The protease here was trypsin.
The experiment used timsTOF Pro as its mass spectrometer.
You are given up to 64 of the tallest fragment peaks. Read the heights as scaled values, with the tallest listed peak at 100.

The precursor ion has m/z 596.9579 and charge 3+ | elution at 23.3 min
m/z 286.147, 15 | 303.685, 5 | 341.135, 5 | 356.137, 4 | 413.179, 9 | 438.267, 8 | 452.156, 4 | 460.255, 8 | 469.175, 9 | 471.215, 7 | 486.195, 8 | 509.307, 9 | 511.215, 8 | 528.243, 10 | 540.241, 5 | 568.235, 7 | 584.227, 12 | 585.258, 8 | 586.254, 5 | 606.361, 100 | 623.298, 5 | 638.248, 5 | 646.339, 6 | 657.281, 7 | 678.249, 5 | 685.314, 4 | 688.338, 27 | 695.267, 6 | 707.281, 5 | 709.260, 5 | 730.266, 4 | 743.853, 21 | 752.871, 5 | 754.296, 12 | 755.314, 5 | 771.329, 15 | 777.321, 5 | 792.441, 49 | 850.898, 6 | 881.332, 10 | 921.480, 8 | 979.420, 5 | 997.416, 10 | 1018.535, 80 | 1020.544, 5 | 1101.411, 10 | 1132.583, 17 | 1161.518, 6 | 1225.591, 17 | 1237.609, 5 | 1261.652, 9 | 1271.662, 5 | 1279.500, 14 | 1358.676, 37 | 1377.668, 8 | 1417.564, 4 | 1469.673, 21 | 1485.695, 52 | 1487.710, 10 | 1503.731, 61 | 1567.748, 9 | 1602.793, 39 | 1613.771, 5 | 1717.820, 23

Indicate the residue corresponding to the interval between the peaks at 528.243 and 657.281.
Spacing 129.038 -> glutamate (E), residue mass 129.043.

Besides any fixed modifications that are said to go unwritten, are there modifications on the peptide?
No, nothing to report.

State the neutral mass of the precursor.
It comes to 1787.852 Da, via (m/z − 1.00728) × 3.

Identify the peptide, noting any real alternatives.
ADVQNENPEWPAYKK
Conf.: 99%

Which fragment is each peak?
303.685 y5²⁺, 413.179 internal-PEW, 438.267 y3, 460.255 internal-PAYK, 486.195 internal-QNEN, 509.307 y4, 511.215 b5-NH3, 528.243 b5, 606.361 y5, 657.281 b6, 688.338 y11²⁺, 743.853 y12-NH3²⁺, 754.296 b7-NH3, 771.329 b7, 792.441 y6, 850.898 y14-NH3²⁺, 921.480 y7, 979.420 b9-H2O, 997.416 b9, 1018.535 y8, 1132.583 y9, 1485.695 y12-H2O, 1503.731 y12, 1602.793 y13, 1717.820 y14

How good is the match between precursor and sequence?
The m/z calculates to 596.9566, so the error is +2.2 ppm.

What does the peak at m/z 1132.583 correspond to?
The annotation at m/z 1132.583 is y9, which stands for the last 9 residues (NPEWPAYKK), charge 1+.